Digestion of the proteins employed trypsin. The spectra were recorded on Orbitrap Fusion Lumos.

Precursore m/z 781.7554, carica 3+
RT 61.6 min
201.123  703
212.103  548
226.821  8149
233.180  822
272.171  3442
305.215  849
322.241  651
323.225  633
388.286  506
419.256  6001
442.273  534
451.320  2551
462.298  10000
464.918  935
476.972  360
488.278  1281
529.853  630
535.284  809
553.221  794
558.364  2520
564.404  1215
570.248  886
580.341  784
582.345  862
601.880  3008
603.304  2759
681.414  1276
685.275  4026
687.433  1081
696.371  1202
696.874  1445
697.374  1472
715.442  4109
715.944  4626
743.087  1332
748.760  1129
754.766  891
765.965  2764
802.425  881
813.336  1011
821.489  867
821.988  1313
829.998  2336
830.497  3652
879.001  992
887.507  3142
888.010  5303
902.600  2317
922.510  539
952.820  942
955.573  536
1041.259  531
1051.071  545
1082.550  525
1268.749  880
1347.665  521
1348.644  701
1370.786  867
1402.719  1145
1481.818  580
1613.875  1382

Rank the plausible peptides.
[TMTpro]-NC[Trioxidation]DQTGGLSGRPLQLK[TMTpro], 90%

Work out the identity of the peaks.
- 305.215: cleaved tag
- 419.256: b1
- 451.320: y1
- 529.853: y6++
- 553.221: b2-NH3
- 558.364: y7++
- 564.404: y2
- 570.248: b2
- 601.880: y8++
- 685.275: b3
- 715.442: y11++
- 715.944: y11++ iso1
- 765.965: y12++
- 813.336: b4
- 821.489: y13-NH3++
- 821.988: y13-NH3++ iso1
- 829.998: y13++
- 830.497: y13++ iso1
- 879.001: y14-NH3++
- 887.507: y14++
- 888.010: y14++ iso1
- 902.600: y5

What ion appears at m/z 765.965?
It is y12++ at m/z 765.965: the last 12 residues (TGGLSGRPLQLK), charge 2+.

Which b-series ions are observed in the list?
b1, b2, b3 and b4.

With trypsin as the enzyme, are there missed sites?
Zero missed sites.

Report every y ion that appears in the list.
y1, y2, y5, y6, y7, y8, y11, y12, y13 and y14.